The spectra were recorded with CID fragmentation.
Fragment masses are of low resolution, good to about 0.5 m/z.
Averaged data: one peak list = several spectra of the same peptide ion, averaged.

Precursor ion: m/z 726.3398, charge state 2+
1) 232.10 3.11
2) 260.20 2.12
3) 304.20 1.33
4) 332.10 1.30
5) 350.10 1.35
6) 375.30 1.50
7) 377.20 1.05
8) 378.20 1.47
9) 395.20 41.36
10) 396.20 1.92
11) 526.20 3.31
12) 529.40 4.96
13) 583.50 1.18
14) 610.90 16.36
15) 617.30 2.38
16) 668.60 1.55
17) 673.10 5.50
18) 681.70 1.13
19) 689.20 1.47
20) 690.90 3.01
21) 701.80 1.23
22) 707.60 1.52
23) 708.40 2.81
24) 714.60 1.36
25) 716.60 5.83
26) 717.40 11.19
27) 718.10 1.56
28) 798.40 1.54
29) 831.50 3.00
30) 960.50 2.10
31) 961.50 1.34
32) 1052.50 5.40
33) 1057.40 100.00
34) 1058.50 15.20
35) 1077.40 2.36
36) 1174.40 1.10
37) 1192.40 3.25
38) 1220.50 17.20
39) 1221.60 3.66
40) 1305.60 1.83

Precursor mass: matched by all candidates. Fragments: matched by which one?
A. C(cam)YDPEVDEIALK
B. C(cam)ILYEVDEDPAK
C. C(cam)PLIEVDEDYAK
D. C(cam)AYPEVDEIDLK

Choice D (C(cam)AYPEVDEIDLK).

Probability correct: 99%
Fragment matches: y2 = 260.20, y5 = 617.30, y7 = 831.50, y8 = 960.50, y9 = 1057.40, y9++ = 529.40, y10 = 1220.50, y10++ = 610.90, b2 = 232.10, b3 = 395.20, b9 = 1077.40, b10 = 1192.40, b11 = 1305.60, prec-H2O++ = 717.40, b3 M+1 = 396.20, y8 M+1 = 961.50, y9 M+1 = 1058.50, y10 M+1 = 1221.60